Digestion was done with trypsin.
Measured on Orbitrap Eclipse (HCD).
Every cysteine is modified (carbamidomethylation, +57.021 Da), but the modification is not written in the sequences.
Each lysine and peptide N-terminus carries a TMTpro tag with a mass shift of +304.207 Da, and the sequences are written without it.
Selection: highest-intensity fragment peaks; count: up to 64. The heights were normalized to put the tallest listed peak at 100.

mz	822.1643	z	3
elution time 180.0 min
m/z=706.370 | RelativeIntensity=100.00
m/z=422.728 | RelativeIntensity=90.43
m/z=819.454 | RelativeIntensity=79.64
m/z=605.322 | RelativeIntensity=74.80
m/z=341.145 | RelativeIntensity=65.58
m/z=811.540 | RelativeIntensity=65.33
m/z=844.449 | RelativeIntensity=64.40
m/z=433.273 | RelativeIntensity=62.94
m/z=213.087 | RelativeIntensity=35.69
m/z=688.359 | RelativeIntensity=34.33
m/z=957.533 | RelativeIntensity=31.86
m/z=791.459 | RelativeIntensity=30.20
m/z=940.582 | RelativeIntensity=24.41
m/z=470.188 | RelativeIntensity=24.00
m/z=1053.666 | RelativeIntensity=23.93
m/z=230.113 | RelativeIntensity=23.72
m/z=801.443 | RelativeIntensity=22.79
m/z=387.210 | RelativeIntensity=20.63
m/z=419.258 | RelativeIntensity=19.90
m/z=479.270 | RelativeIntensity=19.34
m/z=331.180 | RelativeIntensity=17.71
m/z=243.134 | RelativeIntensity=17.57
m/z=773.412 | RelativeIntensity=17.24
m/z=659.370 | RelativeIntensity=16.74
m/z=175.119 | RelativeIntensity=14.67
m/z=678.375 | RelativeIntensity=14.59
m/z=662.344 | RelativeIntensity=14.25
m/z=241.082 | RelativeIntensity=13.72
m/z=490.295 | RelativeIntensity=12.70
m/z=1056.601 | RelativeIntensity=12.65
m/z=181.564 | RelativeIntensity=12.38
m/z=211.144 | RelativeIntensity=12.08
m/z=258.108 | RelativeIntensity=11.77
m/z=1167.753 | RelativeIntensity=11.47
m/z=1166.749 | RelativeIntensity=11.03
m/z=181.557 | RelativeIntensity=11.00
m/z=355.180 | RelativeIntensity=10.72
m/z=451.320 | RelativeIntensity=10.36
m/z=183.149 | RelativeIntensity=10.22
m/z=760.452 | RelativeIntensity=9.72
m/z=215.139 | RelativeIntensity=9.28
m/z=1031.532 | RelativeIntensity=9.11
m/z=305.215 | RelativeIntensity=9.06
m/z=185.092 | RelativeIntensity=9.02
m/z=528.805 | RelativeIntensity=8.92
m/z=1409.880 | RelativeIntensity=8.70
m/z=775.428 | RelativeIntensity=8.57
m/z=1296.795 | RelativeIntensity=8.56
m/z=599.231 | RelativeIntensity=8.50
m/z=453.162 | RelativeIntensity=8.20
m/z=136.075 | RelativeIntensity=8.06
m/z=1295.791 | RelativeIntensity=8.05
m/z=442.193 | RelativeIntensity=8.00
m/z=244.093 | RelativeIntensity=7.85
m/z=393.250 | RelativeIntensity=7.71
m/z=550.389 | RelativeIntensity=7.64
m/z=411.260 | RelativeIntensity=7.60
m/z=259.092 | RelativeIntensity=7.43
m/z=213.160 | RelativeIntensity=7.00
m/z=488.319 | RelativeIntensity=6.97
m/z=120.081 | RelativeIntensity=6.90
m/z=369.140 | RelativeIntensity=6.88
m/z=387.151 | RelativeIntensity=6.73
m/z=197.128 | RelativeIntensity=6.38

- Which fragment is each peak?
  [(175.119, "y1 +R"), (488.319, "y4 +SII"), (811.540, "y7 +PLL"), (940.582, "y8 +E"), (1053.666, "y9 +L"), (1166.749, "y10 +L"), (1295.791, "y11 +E"), (433.273, "b1 +Q"), (659.370, "b3 +PE"), (773.412, "b4 +N"), (844.449, "b5 +A"), (957.533, "b6 +L"), (1056.601, "b7 +V"), (341.145, "internal PEN"), (411.260, "internal PLLS"), (305.215, "intact tag"), (1167.753, "y10 iso1"), (1296.795, "y11 iso1")]

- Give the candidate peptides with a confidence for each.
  {"QPENALVLELLEPLLSIIR": "99%"}

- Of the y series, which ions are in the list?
  y1, y4, y7, y8, y9, y10 and y11.

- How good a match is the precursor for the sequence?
  We calculate m/z 822.1618, so the error is +3.0 ppm.